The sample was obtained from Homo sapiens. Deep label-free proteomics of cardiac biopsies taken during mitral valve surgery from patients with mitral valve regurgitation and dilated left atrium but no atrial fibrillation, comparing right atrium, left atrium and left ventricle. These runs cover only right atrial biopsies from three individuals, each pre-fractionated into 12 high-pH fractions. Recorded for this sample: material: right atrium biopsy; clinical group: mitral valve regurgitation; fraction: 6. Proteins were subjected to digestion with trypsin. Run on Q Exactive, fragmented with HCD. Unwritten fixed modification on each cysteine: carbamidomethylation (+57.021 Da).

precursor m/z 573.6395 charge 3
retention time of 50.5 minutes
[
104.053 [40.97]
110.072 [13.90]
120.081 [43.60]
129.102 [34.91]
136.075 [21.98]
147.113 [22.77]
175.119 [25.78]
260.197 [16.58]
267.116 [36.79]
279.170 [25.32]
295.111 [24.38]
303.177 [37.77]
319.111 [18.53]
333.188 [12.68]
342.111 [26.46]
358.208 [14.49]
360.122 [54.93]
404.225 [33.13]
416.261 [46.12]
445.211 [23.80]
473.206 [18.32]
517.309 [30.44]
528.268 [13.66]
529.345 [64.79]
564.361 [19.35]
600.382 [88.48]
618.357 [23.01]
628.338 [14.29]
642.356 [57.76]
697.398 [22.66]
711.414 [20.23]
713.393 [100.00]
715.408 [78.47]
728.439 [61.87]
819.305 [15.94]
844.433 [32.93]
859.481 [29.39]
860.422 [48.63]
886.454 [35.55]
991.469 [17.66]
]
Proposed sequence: VRISADAM(ox)MQALLGAR [90%]; or VRISADAMM(ox)QALLGAR [10%]
Positional isomers that this scan does not fully resolve.
Elemental formula: C71H127N23O22S2 | Precursor error: -0.0 ppm | Intensity explained: 50% | Protein's organism: Homo sapiens | Order not fixed by the main ion series: V1-D6, G14-A15
Ions assigned for the first candidate: b7 = 713.393; y6 = 600.382; y5 = 529.345; y7 = 728.439; b6 = 642.356; b8 = 860.422; y4 = 416.261; b2-NH3++ = 120.081; imm(M) = 104.053; y3 = 303.177; y8 = 859.481; y1 = 175.119; y7-NH3 = 711.414; b9 = 991.469